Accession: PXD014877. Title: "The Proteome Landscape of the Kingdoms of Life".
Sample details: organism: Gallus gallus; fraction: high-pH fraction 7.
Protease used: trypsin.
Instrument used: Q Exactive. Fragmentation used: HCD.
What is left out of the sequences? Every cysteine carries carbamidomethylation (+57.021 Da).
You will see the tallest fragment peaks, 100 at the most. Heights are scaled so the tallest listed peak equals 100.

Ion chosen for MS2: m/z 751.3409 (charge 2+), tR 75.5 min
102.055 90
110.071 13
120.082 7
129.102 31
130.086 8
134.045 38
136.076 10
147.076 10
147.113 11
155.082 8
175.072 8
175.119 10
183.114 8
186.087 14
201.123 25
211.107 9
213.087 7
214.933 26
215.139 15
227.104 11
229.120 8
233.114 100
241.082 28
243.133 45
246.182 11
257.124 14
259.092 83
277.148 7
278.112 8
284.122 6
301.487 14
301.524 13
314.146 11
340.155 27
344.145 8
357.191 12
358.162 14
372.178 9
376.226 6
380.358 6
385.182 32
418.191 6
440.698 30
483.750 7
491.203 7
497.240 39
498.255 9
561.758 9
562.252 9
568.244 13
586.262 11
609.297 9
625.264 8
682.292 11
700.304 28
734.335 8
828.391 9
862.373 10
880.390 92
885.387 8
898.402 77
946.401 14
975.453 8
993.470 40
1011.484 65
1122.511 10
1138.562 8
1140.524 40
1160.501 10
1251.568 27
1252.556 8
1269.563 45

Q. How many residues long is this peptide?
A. Residues: 18.

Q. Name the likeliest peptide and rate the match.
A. AGGAGAGGSGGPTIEEVD
Estimated confidence: 99%

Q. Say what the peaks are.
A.
* 102.055 = E immonium
* 134.045 = y1
* 155.082 = internal GP
* 186.087 = b3
* 201.123 = internal EV-CO
* 211.107 = internal EV-H2O
* 215.139 = internal TI
* 229.120 = internal EV
* 233.114 = y2
* 241.082 = internal EE-H2O
* 243.133 = internal IE
* 257.124 = b4
* 259.092 = internal EE
* 314.146 = b5
* 344.145 = y3-H2O
* 357.191 = a6
* 358.162 = internal EEV
* 372.178 = internal IEE
* 385.182 = b6
* 491.203 = y4
* 568.244 = b9-H2O
* 586.262 = b9
* 625.264 = b10-H2O
* 682.292 = b11-H2O
* 700.304 = b11
* 880.390 = b13-H2O
* 898.402 = b13
* 993.470 = b14-H2O
* 1011.484 = b14
* 1122.511 = b15-H2O
* 1140.524 = b15
* 1251.568 = b16-H2O
* 1269.563 = b16

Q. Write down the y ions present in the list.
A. y1, y2 and y4.

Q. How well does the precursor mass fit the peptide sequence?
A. Calc. m/z 751.3419, error -1.3 ppm.